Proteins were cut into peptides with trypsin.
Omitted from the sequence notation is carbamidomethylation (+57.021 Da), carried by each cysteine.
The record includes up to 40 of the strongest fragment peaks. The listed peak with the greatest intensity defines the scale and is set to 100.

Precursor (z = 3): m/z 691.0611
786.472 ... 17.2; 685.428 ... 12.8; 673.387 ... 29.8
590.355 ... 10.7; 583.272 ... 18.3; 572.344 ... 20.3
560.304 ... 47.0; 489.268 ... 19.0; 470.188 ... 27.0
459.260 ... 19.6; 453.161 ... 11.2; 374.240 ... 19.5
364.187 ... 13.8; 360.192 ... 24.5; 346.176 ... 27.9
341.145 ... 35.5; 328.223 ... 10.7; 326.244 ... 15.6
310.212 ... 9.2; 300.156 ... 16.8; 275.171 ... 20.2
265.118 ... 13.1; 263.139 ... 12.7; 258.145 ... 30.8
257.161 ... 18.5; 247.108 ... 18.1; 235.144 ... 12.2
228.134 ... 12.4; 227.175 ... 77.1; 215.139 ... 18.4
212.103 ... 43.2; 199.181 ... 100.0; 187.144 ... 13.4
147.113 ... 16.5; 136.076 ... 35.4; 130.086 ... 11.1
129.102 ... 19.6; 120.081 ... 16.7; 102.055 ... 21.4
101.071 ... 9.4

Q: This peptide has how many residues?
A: The peptide has 18 residues.

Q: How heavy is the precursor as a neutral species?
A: 2070.161 Da, i.e. (m/z − 1.00728) × 3.

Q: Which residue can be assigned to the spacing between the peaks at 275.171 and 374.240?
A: Taking the difference yields 99.069, in agreement with valine (V), residue mass 99.068.

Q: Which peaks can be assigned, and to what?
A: 147.113 y1 +K, 275.171 y2 +Q, 374.240 y3 +V, 489.268 y4 +D, 560.304 y5 +A, 673.387 y6 +I, 786.472 y7 +L, 227.175 b2 +LI, 326.244 b3 +V, 590.355 b5 +YT, 129.102 y1-H2O, 130.086 y1-NH3, 257.161 y2-H2O, 258.145 y2-NH3, 572.344 b5-H2O, 685.428 b6-H2O, 199.181 a2, 187.144 internal TI-CO, 212.103 internal PN, 215.139 internal TI, 228.134 internal VQ, 235.144 internal VY-CO, 247.108 internal YT-H2O, 263.139 internal VY, 265.118 internal YT, 300.156 internal IAD, 310.212 internal TIL-H2O, 328.223 internal TIL, 341.145 internal PNE, 346.176 internal VYT-H2O, 364.187 internal VYT, 470.188 internal PNEE, 583.272 internal PNEEL, 101.071 Q immonium, 102.055 E immonium, 136.076 Y immonium

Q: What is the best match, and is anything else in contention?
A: {"LIVYTILPNEELIADVQK": "99%"}

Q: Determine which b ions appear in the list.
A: b2, b3 and b5.

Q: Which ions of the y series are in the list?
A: y1, y2, y3, y4, y5, y6 and y7.

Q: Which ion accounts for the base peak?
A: m/z 199.181 is assigned as a2, that is, the first 2 residues (LI), charge 1+, minus CO.

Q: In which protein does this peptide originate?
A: Alpha-1-macroglobulin (A1m, Q63041), residues 539 to 556; it is shared, with other genes numbering 1.